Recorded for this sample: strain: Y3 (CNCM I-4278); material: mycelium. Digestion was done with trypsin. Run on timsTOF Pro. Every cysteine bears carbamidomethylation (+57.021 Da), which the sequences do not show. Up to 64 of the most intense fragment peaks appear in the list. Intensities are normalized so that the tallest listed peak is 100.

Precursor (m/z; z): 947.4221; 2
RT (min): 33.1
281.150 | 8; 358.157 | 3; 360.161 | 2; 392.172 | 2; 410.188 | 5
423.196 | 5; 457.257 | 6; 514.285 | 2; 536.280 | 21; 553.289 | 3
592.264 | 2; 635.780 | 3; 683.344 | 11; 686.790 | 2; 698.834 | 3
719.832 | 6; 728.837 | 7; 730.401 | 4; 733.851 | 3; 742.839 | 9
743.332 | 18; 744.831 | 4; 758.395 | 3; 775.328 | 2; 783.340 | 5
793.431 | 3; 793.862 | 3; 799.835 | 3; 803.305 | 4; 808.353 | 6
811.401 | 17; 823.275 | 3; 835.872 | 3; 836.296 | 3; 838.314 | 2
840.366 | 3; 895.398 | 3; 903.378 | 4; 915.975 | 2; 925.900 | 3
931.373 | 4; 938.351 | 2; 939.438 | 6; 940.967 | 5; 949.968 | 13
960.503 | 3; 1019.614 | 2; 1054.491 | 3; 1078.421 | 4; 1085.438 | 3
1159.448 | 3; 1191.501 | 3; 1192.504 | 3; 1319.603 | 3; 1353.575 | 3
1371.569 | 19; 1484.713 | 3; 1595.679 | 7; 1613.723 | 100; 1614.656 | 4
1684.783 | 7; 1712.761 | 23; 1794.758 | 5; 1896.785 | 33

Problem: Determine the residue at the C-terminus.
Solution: Y, that is, tyrosine.

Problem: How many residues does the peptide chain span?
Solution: Residue count: 16.

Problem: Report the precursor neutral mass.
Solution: The calculation (m/z − 1.00728) × 2 returns 1892.830 Da.

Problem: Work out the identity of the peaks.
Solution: {"281.150": "y2+ +VY", "410.188": "y3+ +E", "840.366": "y7+", "423.196": "b4+", "536.280": "b5+ +I", "683.344": "b6+ +F", "811.401": "b7+ +Q", "1054.491": "b9+ +DQ", "1371.569": "b12+ +SDD", "742.839": "b13++ +I", "1613.723": "b14+ +E", "1712.761": "b15+ +V", "392.172": "y3-H2O+", "1353.575": "b12-H2O+", "1595.679": "b14-H2O+", "358.157": "internal DIE"}

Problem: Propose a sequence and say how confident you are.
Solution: HGEVIFQDQSDDIEVY
Posterior probability: 0.99

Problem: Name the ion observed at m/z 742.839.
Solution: m/z 742.839 represents b13++, namely the first 13 residues (HGEVIFQDQSDDI), charge 2+.

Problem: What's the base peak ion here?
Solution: The signal at m/z 1613.723 corresponds to b14+, namely the first 14 residues (HGEVIFQDQSDDIE), charge 1+.